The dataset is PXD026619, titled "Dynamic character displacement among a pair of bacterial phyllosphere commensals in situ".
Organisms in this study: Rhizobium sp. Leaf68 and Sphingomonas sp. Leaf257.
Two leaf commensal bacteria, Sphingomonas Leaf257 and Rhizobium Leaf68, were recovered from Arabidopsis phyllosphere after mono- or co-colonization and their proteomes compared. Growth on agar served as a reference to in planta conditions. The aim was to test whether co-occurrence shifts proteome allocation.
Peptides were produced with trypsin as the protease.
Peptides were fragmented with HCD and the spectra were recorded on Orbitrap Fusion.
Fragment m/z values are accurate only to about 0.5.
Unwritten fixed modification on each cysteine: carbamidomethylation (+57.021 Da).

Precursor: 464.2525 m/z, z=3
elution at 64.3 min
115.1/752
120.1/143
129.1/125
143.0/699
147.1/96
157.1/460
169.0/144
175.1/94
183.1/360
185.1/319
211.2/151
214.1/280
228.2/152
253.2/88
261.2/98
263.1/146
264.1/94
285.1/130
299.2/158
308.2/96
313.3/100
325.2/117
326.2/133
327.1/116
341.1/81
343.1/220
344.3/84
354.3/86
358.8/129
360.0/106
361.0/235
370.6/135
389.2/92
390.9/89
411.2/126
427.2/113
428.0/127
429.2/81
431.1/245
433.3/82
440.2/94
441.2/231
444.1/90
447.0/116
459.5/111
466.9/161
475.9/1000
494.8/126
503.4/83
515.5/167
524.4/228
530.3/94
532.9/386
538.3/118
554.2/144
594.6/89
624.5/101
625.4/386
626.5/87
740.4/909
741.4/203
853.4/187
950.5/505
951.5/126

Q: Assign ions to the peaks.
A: 285.1 is y2 +HE; 554.2 is y4 +LR; 625.4 is y5 +A; 313.3 is y5 2+; 740.4 is y6 +D; 853.4 is y7 +I; 427.2 is y7 2+; 532.9 is y9 2+ +NP; 214.1 is b3 +AAA; 538.3 is b6 +LNP; 326.2 is b7 2+ +I; 115.1 is a2; 143.0 is b2 or y2 2+; 441.2 is y3 or b5; 466.9 is b10-H2O 2+ or y8-H2O 2+; 475.9 is y8 2+ or b10 2+; 950.5 is y8 or b10; 626.5 is y5 isotope; 741.4 is y6 isotope

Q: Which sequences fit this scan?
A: AAALNPIDALRHE
Confidence in the match: 99%

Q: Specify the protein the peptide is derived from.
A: ABC transporter permease (HKX05_15980, A0A147HZD0, Sphingomonas sanguinis), residues 389 to 401; the same sequence is also encoded elsewhere (other genes: 3).

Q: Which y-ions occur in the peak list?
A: y2, y4, y5, y6, y7 and y9.

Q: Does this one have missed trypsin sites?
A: The number of missed sites is 1: after R11.

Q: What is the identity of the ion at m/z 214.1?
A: That's b3 at m/z 214.1, in other words the first 3 residues (AAA), charge 1+.